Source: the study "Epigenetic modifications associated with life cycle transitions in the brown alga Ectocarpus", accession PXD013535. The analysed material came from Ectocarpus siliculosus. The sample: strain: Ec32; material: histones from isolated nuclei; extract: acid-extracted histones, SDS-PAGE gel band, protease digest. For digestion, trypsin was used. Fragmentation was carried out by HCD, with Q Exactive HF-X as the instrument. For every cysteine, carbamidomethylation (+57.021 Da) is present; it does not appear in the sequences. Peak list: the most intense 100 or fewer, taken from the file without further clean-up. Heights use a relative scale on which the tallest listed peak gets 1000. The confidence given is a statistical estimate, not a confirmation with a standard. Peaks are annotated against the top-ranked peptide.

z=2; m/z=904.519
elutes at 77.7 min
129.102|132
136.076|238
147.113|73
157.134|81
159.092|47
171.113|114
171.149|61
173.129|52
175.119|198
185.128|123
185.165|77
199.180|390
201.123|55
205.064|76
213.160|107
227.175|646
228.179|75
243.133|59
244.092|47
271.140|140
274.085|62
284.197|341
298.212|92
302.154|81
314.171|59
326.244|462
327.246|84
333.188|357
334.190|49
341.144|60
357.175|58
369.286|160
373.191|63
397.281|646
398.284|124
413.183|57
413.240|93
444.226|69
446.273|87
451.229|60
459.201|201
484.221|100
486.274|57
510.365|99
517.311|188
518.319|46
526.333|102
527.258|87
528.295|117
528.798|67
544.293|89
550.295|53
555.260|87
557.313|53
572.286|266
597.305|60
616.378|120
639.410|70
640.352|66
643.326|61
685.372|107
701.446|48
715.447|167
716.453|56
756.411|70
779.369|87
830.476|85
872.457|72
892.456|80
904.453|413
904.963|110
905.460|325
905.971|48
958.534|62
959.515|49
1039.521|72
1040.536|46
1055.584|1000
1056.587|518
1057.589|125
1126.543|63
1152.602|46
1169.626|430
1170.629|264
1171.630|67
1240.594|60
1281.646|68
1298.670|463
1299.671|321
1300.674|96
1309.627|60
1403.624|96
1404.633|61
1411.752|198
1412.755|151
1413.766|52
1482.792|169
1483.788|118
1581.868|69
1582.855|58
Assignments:
* 175.12 = y1
* 333.19 = y3
* 446.27 = y4
* 517.31 = y5
* 616.38 = y6
* 715.45 = y7
* 830.48 = y8
* 958.53 = y9
* 1055.58 = y10
* 528.30 = y10(2+)
* 1169.63 = y11
* 1298.67 = y12
* 1411.75 = y13
* 1482.79 = y14
* 1581.87 = y15
* 227.18 = b2
* 326.24 = b3
* 397.28 = b4
* 510.37 = b5
* 639.41 = b6
* 1152.60 = y11-17
* 1281.65 = y12-17
* 199.18 = a2
* 369.29 = a4
* 157.13 = int(AI-28)
* 171.11 = int(VA)
* 173.13 = int(IS-28)
* 185.13 = int(AI)
* 185.17 = int(IV-28)
* 201.12 = int(IS)
* 213.16 = int(IV)
* 243.13 = int(IE)
* 244.09 = int(EN)
* 284.20 = int(IVA)
* 314.17 = int(AIE)
* 341.14 = int(ENP)
* 357.18 = int(IEN)
* 413.24 = int(VAIE)
* 228.18 = b2 M+1
* 327.25 = b3 M+1
* 334.19 = y3 M+1
* 398.28 = b4 M+1
* 518.32 = y5 M+1
* 528.80 = y10(2+) M+1
* 716.45 = y7 M+1
* 1056.59 = y10 M+1
* 1057.59 = y10 M+2
* 1170.63 = y11 M+1
* 1171.63 = y11 M+2
* 1299.67 = y12 M+1
* 1300.67 = y12 M+2
* 1412.76 = y13 M+1
* 1413.77 = y13 M+2
* 1483.79 = y14 M+1
First choice: IIVAIENPQDVVAISAR
Certainty: confident
Runners-up: none close
Explained intensity: 69% | Bond coverage: 14 of 16 | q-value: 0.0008 | Protein's organism: Ectocarpus siliculosus